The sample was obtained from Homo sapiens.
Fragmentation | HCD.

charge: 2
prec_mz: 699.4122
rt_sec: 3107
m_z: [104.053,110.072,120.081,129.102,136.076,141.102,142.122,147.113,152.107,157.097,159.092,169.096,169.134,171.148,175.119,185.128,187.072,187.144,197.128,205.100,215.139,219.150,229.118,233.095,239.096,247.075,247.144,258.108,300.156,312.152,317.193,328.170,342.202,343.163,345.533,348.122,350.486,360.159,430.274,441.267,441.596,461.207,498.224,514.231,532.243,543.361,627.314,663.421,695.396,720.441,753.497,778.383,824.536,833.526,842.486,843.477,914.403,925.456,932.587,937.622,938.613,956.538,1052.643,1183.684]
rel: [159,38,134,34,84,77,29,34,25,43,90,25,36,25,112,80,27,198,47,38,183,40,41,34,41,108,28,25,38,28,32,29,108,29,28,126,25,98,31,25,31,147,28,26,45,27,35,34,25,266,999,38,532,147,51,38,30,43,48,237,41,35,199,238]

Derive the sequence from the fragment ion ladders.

Precursor m/z 699.4122, charge 2+, neutral mass 1396.810 Da.

y ladder (C-terminus first), start = water + proton (19.018):
y1 175.119: +156.101 = R
y3 317.193: +142.074 = possibly A + A
y4 430.274: +113.081 = L/I
y5 543.361: +113.087 = L/I
y7 753.497: +210.136 = a gap (could be L/I + P, in either order)
y8 824.536: +71.039 = A
y9 937.622: +113.086 = L/I
y10 1052.643: +115.021 = D
y11 1183.684: +131.041 = M
End of the y ladder to MH+: 214.13 = a gap (could be L/I + T, in either order)

The b ladder begins at 1.007 (a proton) and is read from the N-terminus:
b2 215.139: +214.132 = a gap (could be L/I + T, in either order)
b4 461.207: +246.068 = a gap (could be D + M, in either order)

Together the steps give [214.132]MDLA[210.136]LL[142.074]R, with each open stretch written as its mass. Any L could be I.

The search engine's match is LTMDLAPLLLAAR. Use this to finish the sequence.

214.132 Da is LT, whose residues add up to 214.132.
210.136 Da is PL, whose residues add up to 210.137.
142.074 Da is AA, whose residues add up to 142.074.
Peptide mass: 1396.811 Da (calculated).

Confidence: firm, 99%
Marked peaks: 753.50 -> y7, 824.54 -> y8, 1183.68 -> y11, 937.62 -> y9, 1052.64 -> y10, 187.14 -> a2, 215.14 -> b2, 104.05 -> imm M, 461.21 -> b4, 348.12 -> TMD internal, 175.12 -> y1, 247.08 -> MD internal, 360.16 -> MDL internal, 185.13 -> LA internal, 141.10 -> AP-CO internal, 197.13 -> b2-H2O, 229.12 -> DL internal, 205.10 -> TM-CO internal, 300.16 -> DLA internal, 627.31 -> b6-H2O, 233.10 -> TM internal, 317.19 -> y3, 430.27 -> y4, 328.17 -> b3-H2O, 543.36 -> y5, 169.10 -> AP internal